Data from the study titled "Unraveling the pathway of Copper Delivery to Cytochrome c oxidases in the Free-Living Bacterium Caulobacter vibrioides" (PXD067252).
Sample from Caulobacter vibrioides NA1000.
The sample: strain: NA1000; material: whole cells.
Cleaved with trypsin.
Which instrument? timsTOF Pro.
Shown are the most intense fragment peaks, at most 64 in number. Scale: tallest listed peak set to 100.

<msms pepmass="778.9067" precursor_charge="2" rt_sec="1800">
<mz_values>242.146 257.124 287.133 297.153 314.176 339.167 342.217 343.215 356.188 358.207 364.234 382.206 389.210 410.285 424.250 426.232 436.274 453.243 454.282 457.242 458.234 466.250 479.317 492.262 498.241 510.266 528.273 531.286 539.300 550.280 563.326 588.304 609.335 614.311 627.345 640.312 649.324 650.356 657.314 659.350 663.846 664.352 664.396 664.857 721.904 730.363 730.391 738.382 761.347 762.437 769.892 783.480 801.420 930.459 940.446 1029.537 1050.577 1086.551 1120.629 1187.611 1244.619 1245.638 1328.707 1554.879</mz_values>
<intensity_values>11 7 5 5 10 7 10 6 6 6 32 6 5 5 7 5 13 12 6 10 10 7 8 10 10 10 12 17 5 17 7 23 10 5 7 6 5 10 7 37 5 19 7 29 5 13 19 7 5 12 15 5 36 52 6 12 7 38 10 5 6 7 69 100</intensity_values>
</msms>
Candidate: AGLAGTGVEAAAGADAVR
Match confidence: secure, 99%
Molecular formula: C64H109N21O24 | Monoisotopic mass: 1555.7954 Da | Share of listed intensity explained: 39% | Source protein: 1-deoxy-D-xylulose 5-phosphate reductoisomerase (dxr, B8GWR7) | Species: Caulobacter vibrioides | Order taken from the database: A1-L3, A14-R18
Fragment ions: 242.15: b3; 287.13: internal AGTG; 453.24: b6-H2O; 510.27: b7-H2O; 528.27: b7; 531.29: y5; 588.30: y6; 609.34: b8-H2O; 614.31: y14-NH3 2+; 627.35: b8; 649.32: y15-H2O 2+; 659.35: y7; 730.39: y8; 738.38: b9-H2O; 769.89: precursor-H2O 2+; 801.42: y9; 930.46: y10; 1029.54: y11; 1086.55: y12; 1187.61: y13; 1244.62: y14